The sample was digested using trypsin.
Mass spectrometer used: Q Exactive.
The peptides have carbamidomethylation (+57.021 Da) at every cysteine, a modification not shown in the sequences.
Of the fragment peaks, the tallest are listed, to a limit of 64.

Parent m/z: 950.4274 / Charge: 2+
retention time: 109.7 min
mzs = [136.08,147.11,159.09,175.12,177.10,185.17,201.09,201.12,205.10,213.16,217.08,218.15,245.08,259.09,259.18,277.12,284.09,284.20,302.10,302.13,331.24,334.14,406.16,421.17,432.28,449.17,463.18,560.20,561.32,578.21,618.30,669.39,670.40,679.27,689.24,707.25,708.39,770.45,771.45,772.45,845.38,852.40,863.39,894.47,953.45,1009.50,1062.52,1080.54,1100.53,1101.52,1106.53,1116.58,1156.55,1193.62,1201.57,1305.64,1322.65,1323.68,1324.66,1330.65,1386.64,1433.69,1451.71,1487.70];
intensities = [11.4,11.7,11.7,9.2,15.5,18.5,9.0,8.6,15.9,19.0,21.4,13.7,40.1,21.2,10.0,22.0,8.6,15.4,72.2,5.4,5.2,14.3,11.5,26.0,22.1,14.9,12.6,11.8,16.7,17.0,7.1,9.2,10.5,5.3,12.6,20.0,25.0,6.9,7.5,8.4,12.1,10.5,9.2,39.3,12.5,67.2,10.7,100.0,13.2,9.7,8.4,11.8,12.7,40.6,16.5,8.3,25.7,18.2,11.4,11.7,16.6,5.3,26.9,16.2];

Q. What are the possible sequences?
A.
* DEGFEEIADWFETLAK [good]

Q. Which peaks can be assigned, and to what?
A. 147.11: y1; 159.09: W immonium; 177.10: GF-CO internal; 201.12: y2-NH3; 205.10: GF internal; 217.08: a2; 218.15: y2; 245.08: b2; 259.09: EE internal; 277.12: FE internal; 284.09: b3-H2O; 302.10: b3; 331.24: y3; 334.14: EGF internal; 406.16: FEE internal; 421.17: a4; 432.28: y4; 449.17: b4; 463.18: EGFE internal; 560.20: b5-H2O; 561.32: y5; 578.21: b5; 689.24: b6-H2O; 707.25: b6; 708.39: y6; 894.47: y7; 1009.50: y8; 1062.52: y9-H2O; 1080.54: y9; 1193.62: y10; 1305.64: y11-NH3; 1322.65: y11; 1433.69: y12-H2O; 1451.71: y12

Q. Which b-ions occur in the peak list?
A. b2, b3, b4, b5 and b6.